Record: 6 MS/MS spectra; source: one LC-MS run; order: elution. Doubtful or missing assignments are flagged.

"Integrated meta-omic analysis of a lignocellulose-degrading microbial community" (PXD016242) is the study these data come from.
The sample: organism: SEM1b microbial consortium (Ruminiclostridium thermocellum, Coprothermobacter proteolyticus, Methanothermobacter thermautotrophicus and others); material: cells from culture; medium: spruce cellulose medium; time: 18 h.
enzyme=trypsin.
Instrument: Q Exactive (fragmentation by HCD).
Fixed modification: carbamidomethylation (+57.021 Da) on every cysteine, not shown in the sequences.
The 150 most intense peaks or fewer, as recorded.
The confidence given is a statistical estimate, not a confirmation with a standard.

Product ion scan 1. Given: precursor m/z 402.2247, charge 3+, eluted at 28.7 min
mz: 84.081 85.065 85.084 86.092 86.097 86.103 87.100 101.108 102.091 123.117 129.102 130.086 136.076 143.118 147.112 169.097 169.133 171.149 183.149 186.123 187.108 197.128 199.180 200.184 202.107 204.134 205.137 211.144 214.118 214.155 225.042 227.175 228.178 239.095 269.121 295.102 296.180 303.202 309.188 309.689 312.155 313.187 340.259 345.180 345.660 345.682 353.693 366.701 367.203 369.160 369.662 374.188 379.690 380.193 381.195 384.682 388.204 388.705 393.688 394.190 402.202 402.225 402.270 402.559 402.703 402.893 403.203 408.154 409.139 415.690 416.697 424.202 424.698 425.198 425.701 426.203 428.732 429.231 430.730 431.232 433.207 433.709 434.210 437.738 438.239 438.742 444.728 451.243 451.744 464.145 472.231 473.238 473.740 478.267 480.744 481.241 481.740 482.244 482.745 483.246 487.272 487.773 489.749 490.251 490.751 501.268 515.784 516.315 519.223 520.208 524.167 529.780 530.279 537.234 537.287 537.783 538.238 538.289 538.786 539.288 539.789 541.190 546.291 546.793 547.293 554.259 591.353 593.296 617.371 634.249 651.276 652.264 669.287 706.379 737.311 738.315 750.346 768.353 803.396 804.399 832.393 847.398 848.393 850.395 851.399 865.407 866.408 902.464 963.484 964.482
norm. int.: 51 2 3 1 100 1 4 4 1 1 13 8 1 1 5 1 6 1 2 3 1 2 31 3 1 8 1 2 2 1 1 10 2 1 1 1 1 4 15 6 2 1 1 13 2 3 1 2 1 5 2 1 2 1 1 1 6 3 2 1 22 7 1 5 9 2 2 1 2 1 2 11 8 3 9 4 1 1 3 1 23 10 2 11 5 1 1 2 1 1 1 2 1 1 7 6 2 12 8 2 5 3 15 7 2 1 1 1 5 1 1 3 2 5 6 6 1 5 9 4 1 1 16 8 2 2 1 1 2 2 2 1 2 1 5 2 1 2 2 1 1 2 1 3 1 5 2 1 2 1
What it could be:
1) LLLPVDNVVGK with a calcium ion in place of two protons (+37.947 Da); the site is not settled: fairly high
From protein: Phosphoglycerate kinase (pgk, A3DBQ0) | Position in protein: 264-274
Peak assignments: 147.112 y1, 204.134 y2, 303.202 y3, 516.315 y5, 669.287 y6, 768.353 y7, 384.682 y7^2+, 865.407 y8, 433.207 y8^2+, 489.749 y9^2+, 546.291 y10^2+, 227.175 b2, 340.259 b3, 803.396 b7, 902.464 b8, 129.102 y1-H2O, 130.086 y1-NH3, 186.123 y2-H2O, 187.108 y2-NH3, 651.276 y6-H2O, 652.264 y6-NH3, 750.346 y7-H2O, 847.398 y8-H2O, 424.202 y8-H2O^2+, 424.698 y8-NH3^2+, 480.744 y9-H2O^2+, 537.287 y10-H2O^2+, 199.180 a2, 402.225 prec^3+, 169.133 internal PV-CO, 183.149 internal LP-CO, 197.128 internal PV, 211.144 internal LP, 214.118 internal NV, 313.187 internal NVV, 464.145 internal PVD(ca)N, 84.081 imm K-NH3, 86.097 imm L/I, 101.108 imm K, 85.084 imm K-NH3 M+1, 87.100 imm L/I M+1, 200.184 a2 M+1, 205.137 y2 M+1, 228.178 b2 M+1, 402.559 prec^3+ M+1, 402.893 prec^3+ M+2, 425.198 y8-NH3^2+ M+1, 433.709 y8^2+ M+1, 434.210 y8^2+ M+2, 481.241 y9-H2O^2+ M+1, 481.740 y9-H2O^2+ M+2, 490.251 y9^2+ M+1, 490.751 y9^2+ M+2, 537.783 y10-H2O^2+ M+1, 538.289 y10-H2O^2+ M+2, 546.793 y10^2+ M+1, 547.293 y10^2+ M+2, 804.399 b7 M+1, 866.408 y8 M+1

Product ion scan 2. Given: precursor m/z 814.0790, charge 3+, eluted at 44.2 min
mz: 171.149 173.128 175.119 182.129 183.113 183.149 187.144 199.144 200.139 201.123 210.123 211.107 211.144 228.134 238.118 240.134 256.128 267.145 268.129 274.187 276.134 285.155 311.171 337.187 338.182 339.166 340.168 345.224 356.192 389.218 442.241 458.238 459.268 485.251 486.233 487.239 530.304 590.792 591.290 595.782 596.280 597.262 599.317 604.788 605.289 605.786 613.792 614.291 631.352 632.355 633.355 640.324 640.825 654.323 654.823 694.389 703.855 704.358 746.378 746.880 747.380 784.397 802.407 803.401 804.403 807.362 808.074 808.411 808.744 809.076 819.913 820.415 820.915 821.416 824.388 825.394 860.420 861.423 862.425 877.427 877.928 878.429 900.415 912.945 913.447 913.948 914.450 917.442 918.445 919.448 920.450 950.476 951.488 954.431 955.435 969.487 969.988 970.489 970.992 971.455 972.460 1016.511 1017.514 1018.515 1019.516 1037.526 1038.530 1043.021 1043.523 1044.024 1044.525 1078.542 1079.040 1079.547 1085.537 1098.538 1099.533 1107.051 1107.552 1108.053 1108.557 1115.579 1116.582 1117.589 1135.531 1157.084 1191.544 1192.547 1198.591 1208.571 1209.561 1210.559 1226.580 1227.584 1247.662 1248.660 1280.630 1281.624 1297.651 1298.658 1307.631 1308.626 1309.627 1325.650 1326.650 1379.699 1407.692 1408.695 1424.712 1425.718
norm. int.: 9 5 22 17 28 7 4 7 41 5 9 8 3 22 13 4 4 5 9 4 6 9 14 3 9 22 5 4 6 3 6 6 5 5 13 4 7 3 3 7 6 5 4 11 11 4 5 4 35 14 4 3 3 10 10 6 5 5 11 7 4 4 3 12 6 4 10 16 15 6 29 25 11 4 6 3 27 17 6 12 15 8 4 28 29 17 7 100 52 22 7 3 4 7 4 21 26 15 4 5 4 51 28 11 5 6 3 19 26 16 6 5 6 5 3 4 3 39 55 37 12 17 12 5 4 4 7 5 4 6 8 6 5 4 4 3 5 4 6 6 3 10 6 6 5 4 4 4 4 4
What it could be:
1) QVGAFLADFPGTVVVGGGDTANAVR and a sodium ion in place of a proton (+21.982 Da), position not fixed by the fragments: fairly high
From protein: Phosphoglycerate kinase (pgk, B5Y8I0) | Position in protein: 332-356
Peak assignments: 175.119 y1, 274.187 y2, 345.224 y3, 459.268 y4, 530.304 y5, 631.352 y6, 746.378 y7, 803.401 y8, 860.420 y9, 917.442 y10, 1016.511 y11, 1115.579 y12, 877.427 y18^2+, 912.945 y19^2+, 969.487 y20^2+, 1043.021 y21^2+, 1078.542 y22^2+, 1107.051 y23^2+, 228.134 b2, 285.155 b3, 356.192 b4, 824.388 b8, 971.455 b9, 1226.580 b12, 1325.650 b13, 1424.712 b14, 442.241 y4-NH3, 900.415 y10-NH3, 210.123 b2-H2O, 211.107 b2-NH3, 267.145 b3-H2O, 268.129 b3-NH3, 338.182 b4-H2O, 339.166 b4-NH3, 485.251 b5-H2O, 486.233 b5-NH3, 599.317 b6-NH3, 807.362 b8-NH3, 954.431 b9-NH3, 1208.571 b12-H2O, 1209.561 b12-NH3, 1307.631 b13-H2O, 1308.626 b13-NH3, 1407.692 b14-NH3, 200.139 a2, 1198.591 a12, 1297.651 a13, 808.074 prec-H2O^3+, 171.149 internal VV-CO, 173.128 internal TV-CO, 183.113 internal TV-H2O, 199.144 internal VV, 201.123 internal TV, 238.118 internal PGT-H2O, 256.128 internal PGT, 276.134 internal GAF, 389.218 internal GAFL, 340.168 b4-NH3 M+1, 487.239 b5-NH3 M+1, 632.355 y6 M+1, 633.355 y6 M+2, 747.380 y7 M+1, 804.403 y8 M+1, 808.411 prec-H2O^3+ M+1, 808.744 prec-H2O^3+ M+2, 809.076 prec-H2O^3+ M+3, 825.394 b8 M+1, 861.423 y9 M+1, 862.425 y9 M+2, 877.928 y18^2+ M+1, 878.429 y18^2+ M+2, 913.447 y19^2+ M+1, 913.948 y19^2+ M+2, 914.450 y19^2+ M+3, 918.445 y10 M+1, 919.448 y10 M+2, 920.450 y10 M+3, 955.435 b9-NH3 M+1, 969.988 y20^2+ M+1, 970.489 y20^2+ M+2, 970.992 y20^2+ M+3, 972.460 b9 M+1, 1017.514 y11 M+1, 1018.515 y11 M+2, 1019.516 y11 M+3, 1043.523 y21^2+ M+1, 1044.024 y21^2+ M+2, 1044.525 y21^2+ M+3, 1079.040 y22^2+ M+1, 1079.547 y22^2+ M+2, 1107.552 y23^2+ M+1, 1108.053 y23^2+ M+2, 1108.557 y23^2+ M+3, 1116.582 y12 M+1, 1117.589 y12 M+2, 1210.559 b12-NH3 M+1, 1227.584 b12 M+1, 1298.658 a13 M+1, 1309.627 b13-NH3 M+1, 1326.650 b13 M+1, 1408.695 b14-NH3 M+1, 1425.718 b14 M+1

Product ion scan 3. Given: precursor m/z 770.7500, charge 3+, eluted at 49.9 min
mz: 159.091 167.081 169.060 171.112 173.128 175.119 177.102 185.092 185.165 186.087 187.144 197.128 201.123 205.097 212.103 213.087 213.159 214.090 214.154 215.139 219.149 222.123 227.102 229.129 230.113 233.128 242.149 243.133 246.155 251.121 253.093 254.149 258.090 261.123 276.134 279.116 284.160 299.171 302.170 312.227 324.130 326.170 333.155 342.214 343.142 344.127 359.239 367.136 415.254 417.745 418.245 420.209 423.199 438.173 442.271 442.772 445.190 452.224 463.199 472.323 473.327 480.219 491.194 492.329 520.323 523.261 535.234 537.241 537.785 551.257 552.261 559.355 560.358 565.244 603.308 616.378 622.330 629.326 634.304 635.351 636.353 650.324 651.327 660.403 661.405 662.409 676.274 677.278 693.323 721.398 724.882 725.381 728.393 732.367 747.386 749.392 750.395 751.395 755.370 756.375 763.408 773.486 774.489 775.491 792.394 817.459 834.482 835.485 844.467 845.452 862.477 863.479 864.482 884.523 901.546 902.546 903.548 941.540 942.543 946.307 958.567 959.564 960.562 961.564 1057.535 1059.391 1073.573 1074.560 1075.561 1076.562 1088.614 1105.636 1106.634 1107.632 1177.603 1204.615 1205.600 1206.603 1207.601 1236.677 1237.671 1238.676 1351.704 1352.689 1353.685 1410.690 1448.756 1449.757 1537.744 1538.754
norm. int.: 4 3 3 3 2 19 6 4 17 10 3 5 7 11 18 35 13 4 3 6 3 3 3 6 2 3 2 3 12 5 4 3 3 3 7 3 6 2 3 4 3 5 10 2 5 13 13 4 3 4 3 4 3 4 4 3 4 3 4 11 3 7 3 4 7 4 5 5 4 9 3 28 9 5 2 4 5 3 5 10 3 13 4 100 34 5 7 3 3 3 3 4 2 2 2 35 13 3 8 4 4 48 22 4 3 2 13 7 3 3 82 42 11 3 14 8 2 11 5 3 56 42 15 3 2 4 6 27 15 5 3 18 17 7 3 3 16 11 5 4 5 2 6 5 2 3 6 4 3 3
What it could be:
1) VIVAHDNIPN(deam)MFGQITSLIAR: high
PTMs: deamidation on N10 | Formula: C103H168N28O30S | Share of listed intensity explained: 84% | Backbone bonds with an ion: 18 of 20 | From protein: D-3-phosphoglycerate dehydrogenase (Cthe_3035, A3DJV2) | Position in protein: 320-340
Peak assignments: 175.119 y1, 246.155 y2, 359.239 y3, 472.323 y4, 559.355 y5, 660.403 y6, 773.486 y7, 901.546 y8, 958.567 y9, 1105.636 y10, 1236.677 y11, 1351.704 y12, 1448.756 y13, 724.882 y13^2+, 213.159 b2, 312.227 b3, 520.323 b5, 635.351 b6, 749.392 b7, 862.477 b8, 1074.560 b10, 537.785 b10^2+, 1205.600 b11, 603.308 b11^2+, 1537.744 b14, 229.129 y2-NH3, 342.214 y3-NH3, 884.523 y8-NH3, 442.271 y8-H2O^2+, 941.540 y9-NH3, 1088.614 y10-NH3, 732.367 b7-NH3, 844.467 b8-H2O, 845.452 b8-NH3, 1057.535 b10-NH3, 185.165 a2, 492.329 a5, 721.398 a7, 834.482 a8, 1177.603 a11, 171.112 internal VA, 173.128 internal SL-CO, 177.102 internal FG-CO, 185.092 internal PN(deam)-CO, 186.087 internal GQ, 187.144 internal IT-CO, 197.128 internal IT-H2O, 201.123 internal SL, 205.097 internal FG, 213.087 internal PN(deam), 214.154 internal QI-CO, 215.139 internal IT, 242.149 internal QI, 251.121 internal MF-CO, 253.093 internal HD, 279.116 internal MF, 284.160 internal ITS-H2O, 299.171 internal GQI, 302.170 internal ITS, 324.130 internal AHD, 326.170 internal IPN(deam), 333.155 internal FGQ, 344.127 internal PN(deam)M, 367.136 internal HDN, 415.254 internal ITSL, 423.199 internal VAHD, 438.173 internal AHDN, 480.219 internal HDNI, 491.194 internal PN(deam)MF, 676.274 internal PN(deam)MFGQ, 214.090 internal PN(deam) M+1, 442.772 y8-H2O^2+ M+1, 473.327 y4 M+1, 560.358 y5 M+1, 636.353 b6 M+1, 661.405 y6 M+1, 662.409 y6 M+2, 677.278 internal PN(deam)MFGQ M+1, 725.381 y13^2+ M+1, 750.395 b7 M+1, 751.395 b7 M+2, 774.489 y7 M+1, 775.491 y7 M+2, 835.485 a8 M+1, 863.479 b8 M+1, 864.482 b8 M+2, 902.546 y8 M+1, 903.548 y8 M+2, 942.543 y9-NH3 M+1, 959.564 y9 M+1, 960.562 y9 M+2, 961.564 y9 M+3, 1075.561 b10 M+1, 1076.562 b10 M+2, 1106.634 y10 M+1, 1107.632 y10 M+2, 1206.603 b11 M+1, 1207.601 b11 M+2, 1237.671 y11 M+1, 1238.676 y11 M+2, 1449.757 y13 M+1, 1538.754 b14 M+1

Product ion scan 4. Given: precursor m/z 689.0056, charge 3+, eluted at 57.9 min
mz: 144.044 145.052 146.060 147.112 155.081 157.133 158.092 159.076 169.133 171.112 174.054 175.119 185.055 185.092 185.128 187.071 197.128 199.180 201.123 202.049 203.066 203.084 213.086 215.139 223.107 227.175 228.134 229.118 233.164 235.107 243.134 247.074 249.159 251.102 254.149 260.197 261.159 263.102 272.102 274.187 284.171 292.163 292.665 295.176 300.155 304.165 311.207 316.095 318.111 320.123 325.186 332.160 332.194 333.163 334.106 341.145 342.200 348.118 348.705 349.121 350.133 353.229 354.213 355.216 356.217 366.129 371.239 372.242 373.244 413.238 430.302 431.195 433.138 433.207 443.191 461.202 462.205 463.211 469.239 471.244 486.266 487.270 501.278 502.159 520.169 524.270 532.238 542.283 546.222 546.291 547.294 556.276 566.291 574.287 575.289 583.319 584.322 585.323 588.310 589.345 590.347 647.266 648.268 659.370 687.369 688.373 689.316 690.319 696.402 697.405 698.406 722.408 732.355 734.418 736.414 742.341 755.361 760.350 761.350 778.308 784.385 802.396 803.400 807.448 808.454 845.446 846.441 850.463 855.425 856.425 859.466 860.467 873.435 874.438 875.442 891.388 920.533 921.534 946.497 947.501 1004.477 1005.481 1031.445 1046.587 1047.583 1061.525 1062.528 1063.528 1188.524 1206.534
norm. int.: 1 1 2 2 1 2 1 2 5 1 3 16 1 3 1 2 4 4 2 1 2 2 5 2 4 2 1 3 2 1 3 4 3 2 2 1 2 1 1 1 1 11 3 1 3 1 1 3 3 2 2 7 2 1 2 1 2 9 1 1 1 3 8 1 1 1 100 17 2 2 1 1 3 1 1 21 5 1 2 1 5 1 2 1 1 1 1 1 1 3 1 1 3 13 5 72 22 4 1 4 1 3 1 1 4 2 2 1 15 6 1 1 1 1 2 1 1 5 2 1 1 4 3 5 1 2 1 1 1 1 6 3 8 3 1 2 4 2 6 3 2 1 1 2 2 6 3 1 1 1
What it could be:
1) IW(diox)ELIDAMDSYIPDPVR: fairly high
PTMs: dioxidation on W2 | Formula: C93H141N21O30S | Share of listed intensity explained: 84% | Backbone bonds with an ion: 15 of 16 | From protein: Elongation factor Tu (tuf, B5Y989) | Position in protein: 199-215
Peak assignments: 175.119 y1, 274.187 y2, 371.239 y3, 486.266 y4, 583.319 y5, 292.163 y5^2+, 696.402 y6, 348.705 y6^2+, 859.466 y7, 946.497 y8, 1061.525 y9, 332.160 b2, 461.202 b3, 574.287 b4, 687.369 b5, 802.396 b6, 873.435 b7, 1004.477 b8, 1206.534 b10, 158.092 y1-NH3, 353.229 y3-H2O, 354.213 y3-NH3, 469.239 y4-NH3, 566.291 y5-NH3, 443.191 b3-H2O, 556.276 b4-H2O, 784.385 b6-H2O, 855.425 b7-H2O, 1188.524 b10-H2O, 304.165 a2, 433.207 a3, 546.291 a4, 659.370 a5, 159.076 internal DA-CO, 169.133 internal PV-CO, 185.055 internal DS-H2O, 185.092 internal PD-CO, 187.071 internal DA, 197.128 internal PV, 199.180 internal LI-CO, 201.123 internal ID-CO, 203.066 internal DS, 203.084 internal AM, 213.086 internal PD, 215.139 internal EL-CO, 223.107 internal SY-CO, 227.175 internal LI, 229.118 internal ID, 243.134 internal EL, 247.074 internal MD, 251.102 internal SY, 300.155 internal IDA, 316.095 internal MDS-H2O, 318.111 internal DAM, 320.123 internal W(diox)E-CO, 334.106 internal MDS, 342.200 internal LID, 348.118 internal W(diox)E, 356.217 internal ELI, 366.129 internal DSY, 413.238 internal LIDA, 431.195 internal IDAM, 433.138 internal DAMD, 471.244 internal ELID, 292.665 y5^2+ M+1, 333.163 b2 M+1, 349.121 internal W(diox)E M+1, 355.216 y3-NH3 M+1, 372.242 y3 M+1, 373.244 y3 M+2, 462.205 b3 M+1, 463.211 b3 M+2, 487.270 y4 M+1, 547.294 a4 M+1, 575.289 b4 M+1, 584.322 y5 M+1, 585.323 y5 M+2, 688.373 b5 M+1, 697.405 y6 M+1, 698.406 y6 M+2, 803.400 b6 M+1, 856.425 b7-H2O M+1, 860.467 y7 M+1, 874.438 b7 M+1, 875.442 b7 M+2, 947.501 y8 M+1, 1005.481 b8 M+1, 1062.528 y9 M+1, 1063.528 y9 M+2

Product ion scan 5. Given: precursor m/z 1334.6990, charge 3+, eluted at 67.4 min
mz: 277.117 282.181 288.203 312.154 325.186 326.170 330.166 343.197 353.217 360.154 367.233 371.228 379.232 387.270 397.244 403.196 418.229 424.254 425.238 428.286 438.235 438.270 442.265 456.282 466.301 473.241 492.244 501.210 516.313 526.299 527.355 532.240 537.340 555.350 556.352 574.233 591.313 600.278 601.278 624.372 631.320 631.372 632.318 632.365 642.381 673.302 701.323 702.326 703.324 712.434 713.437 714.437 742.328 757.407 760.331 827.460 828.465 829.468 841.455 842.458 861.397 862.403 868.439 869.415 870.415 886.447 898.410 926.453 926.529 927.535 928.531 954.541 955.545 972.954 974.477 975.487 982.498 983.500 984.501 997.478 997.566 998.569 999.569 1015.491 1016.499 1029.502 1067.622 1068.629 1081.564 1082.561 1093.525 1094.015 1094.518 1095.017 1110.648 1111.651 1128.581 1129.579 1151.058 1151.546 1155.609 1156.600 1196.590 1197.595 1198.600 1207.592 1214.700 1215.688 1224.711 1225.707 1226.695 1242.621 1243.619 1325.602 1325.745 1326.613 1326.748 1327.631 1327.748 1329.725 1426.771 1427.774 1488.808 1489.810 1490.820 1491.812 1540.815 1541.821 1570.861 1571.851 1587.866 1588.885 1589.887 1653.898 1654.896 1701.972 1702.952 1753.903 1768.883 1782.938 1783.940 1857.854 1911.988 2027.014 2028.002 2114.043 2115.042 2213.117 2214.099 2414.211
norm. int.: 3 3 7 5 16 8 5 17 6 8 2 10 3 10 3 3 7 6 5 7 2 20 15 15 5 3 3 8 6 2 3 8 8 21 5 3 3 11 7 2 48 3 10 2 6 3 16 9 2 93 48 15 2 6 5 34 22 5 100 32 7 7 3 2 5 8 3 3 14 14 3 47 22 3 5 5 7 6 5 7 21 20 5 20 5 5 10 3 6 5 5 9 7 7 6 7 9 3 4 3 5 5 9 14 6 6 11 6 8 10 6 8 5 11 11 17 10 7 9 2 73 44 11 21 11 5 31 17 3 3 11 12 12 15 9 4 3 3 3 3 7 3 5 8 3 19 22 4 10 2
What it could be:
1) AEYHVTPAIVDEPGTFESLELIVYTNLAVDPVEVIR isolated at M+3: high
PTMs: none | Formula: C183H284N42O58 | Share of listed intensity explained: 36% | Backbone bonds with an ion: 19 of 35 | From protein: DNA-directed RNA polymerase subunit alpha (COPRO5265_0985, B5Y960) | Position in protein: 181-216
Peak assignments: 288.203 y2, 387.270 y3, 516.313 y4, 712.434 y6, 827.460 y7, 926.529 y8, 997.566 y9, 1110.648 y10, 1325.745 y12, 1488.808 y13, 1587.866 y14, 501.210 b4, 600.278 b5, 701.323 b6, 869.415 b8, 982.498 b9, 1081.564 b10, 1196.590 b11, 1093.525 b20^2+, 1570.861 y14-NH3, 1197.595 b22-H2O^2+, 282.181 internal PAI, 312.154 internal VDP, 326.170 internal PVE, 330.166 internal ESL, 403.196 internal PGTF, 425.238 internal PVEV, 492.244 internal YTNL, 532.240 internal PGTFE, 601.278 b5 M+1, 702.326 b6 M+1, 703.324 b6 M+2, 713.437 y6 M+1, 714.437 y6 M+2, 828.465 y7 M+1, 829.468 y7 M+2, 870.415 b8 M+1, 927.535 y8 M+1, 928.531 y8 M+2, 983.500 b9 M+1, 984.501 b9 M+2, 998.569 y9 M+1, 999.569 y9 M+2, 1082.561 b10 M+1, 1111.651 y10 M+1, 1326.748 y12 M+1, 1327.748 y12 M+2, 1489.810 y13 M+1, 1490.820 y13 M+2, 1491.812 y13 M+3

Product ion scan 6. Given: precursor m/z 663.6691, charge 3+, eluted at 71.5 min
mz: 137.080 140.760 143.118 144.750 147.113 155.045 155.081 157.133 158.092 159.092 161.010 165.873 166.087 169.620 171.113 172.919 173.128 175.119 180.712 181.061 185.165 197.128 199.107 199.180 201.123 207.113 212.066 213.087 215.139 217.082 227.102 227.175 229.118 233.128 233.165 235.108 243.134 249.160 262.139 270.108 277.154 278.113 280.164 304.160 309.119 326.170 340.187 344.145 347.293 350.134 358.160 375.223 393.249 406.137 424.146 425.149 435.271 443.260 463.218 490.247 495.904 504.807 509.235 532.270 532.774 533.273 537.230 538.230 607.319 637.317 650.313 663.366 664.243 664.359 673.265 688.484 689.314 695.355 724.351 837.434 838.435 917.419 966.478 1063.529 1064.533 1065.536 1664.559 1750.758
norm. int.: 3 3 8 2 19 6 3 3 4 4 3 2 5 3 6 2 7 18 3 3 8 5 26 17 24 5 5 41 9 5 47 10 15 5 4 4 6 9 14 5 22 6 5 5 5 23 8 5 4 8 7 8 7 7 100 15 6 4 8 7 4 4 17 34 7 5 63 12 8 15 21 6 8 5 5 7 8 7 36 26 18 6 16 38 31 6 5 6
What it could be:
1) GN(-nh3)GPDLIYLPELSFDIDK: medium
Peak assignments: 147.113 y1, 262.139 y2, 375.223 y3, 490.247 y4, 637.317 y5, 724.351 y6, 837.434 y7, 966.478 y8, 1063.529 y9, 532.270 y9^2+, 155.045 b2, 212.066 b3, 309.119 b4, 424.146 b5, 537.230 b6, 650.313 b7, 406.137 b5-H2O, 509.235 a6, 155.081 internal GP, 173.128 internal LS-CO, 199.107 internal PE-CO, 199.180 internal LI-CO, 201.123 internal LS, 207.113 internal SF-CO, 213.087 internal PD, 215.139 internal EL-CO, 227.102 internal PE, 227.175 internal LI, 229.118 internal DL, 235.108 internal SF, 243.134 internal EL, 249.160 internal IY-CO, 270.108 internal GPD, 277.154 internal IY, 326.170 internal PDL, 340.187 internal LPE, 344.145 internal DID, 350.134 internal SFD, 463.218 internal LSFD, 689.314 internal PELSFD, 425.149 b5 M+1, 532.774 y9^2+ M+1, 533.273 y9^2+ M+2, 538.230 b6 M+1, 838.435 y7 M+1, 1064.533 y9 M+1, 1065.536 y9 M+2